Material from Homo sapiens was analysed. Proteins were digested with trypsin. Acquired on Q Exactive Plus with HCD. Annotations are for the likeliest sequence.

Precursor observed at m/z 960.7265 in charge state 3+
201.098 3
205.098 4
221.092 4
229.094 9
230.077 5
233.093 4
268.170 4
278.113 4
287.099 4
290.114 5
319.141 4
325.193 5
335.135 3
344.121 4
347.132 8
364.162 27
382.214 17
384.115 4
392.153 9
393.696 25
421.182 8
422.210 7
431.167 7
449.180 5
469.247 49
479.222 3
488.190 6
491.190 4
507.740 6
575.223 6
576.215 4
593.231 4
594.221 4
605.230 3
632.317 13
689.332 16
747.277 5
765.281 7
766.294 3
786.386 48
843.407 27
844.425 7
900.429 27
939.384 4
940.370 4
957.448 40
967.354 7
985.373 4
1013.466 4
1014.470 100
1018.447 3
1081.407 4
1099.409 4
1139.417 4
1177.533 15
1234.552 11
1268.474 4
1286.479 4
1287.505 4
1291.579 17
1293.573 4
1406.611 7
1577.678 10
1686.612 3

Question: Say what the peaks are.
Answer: 201.098 (a4); 205.098 (int GF); 221.092 (int GY); 229.094 (b4); 230.077 (int ND); 268.170 (y2); 278.113 (int YN); 287.099 (int GND); 319.141 (int NGF); 325.193 (y3); 335.135 (int GYN); 344.121 (int GNDG); 364.162 (a5); 382.214 (y4); 392.153 (b5); 393.696 (y8++); 421.182 (a6); 422.210 (y9++); 431.167 (b6-H2O); 449.180 (b6); 469.247 (y5); 488.190 (b7-H2O); 507.740 (y12++); 575.223 (b8-H2O); 593.231 (b8); 689.332 (y7); 747.277 (b10-H2O); 765.281 (b10); 786.386 (y8); 843.407 (y9); 900.429 (y10); 957.448 (y11); 967.354 (b12-H2O); 985.373 (b12); 1014.470 (y12); 1081.407 (b13-H2O); 1099.409 (b13); 1177.533 (y13); 1234.552 (y14); 1286.479 (b15-NH3); 1291.579 (y15); 1406.611 (y16); 1577.678 (y18); 1686.612 (b20-NH3)

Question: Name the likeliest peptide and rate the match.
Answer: GGGGYGGSGDGYNGFGNDGGYGGGGPGYSGGSR(+6.02)
ID confidence: 99%

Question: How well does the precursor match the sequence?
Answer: The m/z calculates to 960.7239, so the error is +2.7 ppm.

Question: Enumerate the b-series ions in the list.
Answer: b4, b5, b6, b8, b10, b12 and b13.

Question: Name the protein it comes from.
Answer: Heterogeneous nuclear ribonucleoprotein A1 (HNRNPA1, P09651), residues 233 to 265.